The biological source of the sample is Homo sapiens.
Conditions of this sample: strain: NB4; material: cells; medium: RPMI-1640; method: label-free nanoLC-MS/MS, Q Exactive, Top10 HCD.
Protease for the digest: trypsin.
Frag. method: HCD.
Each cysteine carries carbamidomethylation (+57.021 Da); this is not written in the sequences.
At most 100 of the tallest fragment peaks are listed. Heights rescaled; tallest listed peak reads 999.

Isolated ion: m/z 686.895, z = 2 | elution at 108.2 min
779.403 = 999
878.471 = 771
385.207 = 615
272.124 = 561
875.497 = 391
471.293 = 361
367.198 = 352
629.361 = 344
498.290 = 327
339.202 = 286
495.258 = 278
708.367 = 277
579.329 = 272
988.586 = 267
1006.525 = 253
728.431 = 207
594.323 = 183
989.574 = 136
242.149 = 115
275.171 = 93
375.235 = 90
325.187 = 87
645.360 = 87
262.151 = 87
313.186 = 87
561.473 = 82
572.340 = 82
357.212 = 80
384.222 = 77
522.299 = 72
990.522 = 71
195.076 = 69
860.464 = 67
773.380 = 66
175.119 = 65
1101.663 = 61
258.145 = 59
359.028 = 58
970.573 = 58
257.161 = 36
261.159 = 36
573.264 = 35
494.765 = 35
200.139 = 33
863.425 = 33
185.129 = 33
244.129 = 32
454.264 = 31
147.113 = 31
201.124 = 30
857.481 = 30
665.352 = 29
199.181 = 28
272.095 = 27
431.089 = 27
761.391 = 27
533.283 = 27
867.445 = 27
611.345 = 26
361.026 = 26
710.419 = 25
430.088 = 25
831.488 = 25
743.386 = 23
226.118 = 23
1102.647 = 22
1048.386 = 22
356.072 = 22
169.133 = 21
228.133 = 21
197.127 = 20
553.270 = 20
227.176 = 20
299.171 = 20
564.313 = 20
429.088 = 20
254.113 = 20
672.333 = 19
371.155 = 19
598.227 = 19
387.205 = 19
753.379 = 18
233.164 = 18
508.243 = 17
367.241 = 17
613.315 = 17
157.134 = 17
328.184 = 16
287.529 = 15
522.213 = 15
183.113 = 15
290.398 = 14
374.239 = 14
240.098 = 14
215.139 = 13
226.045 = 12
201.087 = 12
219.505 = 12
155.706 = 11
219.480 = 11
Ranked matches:
- [+43.0058]-DIIIFVGTPVQK - 99%
Calculated mass: 1371.7762 Da | Share of listed intensity explained: 45% | Bond coverage: 10 of 11 | Organism: Homo sapiens | Observed mass: 1371.775 Da | Order taken from the database: D1-I2
Assignments: y1 = 147.113 | int PV-CO = 169.133 | int PV = 197.127 | int II-CO = 199.181 | int VQ-CO = 200.139 | int II = 227.176 | int VQ = 228.133 | int IF-CO = 233.164 | a2 = 244.129 | b2-H2O = 254.113 | y2-H2O = 257.161 | y2-NH3 = 258.145 | int IF = 261.159 | b2 = 272.124 | y2 = 275.171 | int PVQ = 325.187 | a3 = 357.212 | b3-H2O = 367.198 | y3 = 374.239 | b3 = 385.207 | y4-NH3 = 454.264 | y4 = 471.293 | b4 = 498.290 | y5 = 572.340 | y6-H2O = 611.345 | y6 = 629.361 | b5 = 645.360 | y7-H2O = 710.419 | y7 = 728.431 | y8-H2O = 857.481 | y8 = 875.497 | y9-H2O = 970.573 | y9 = 988.586 | y10 = 1101.663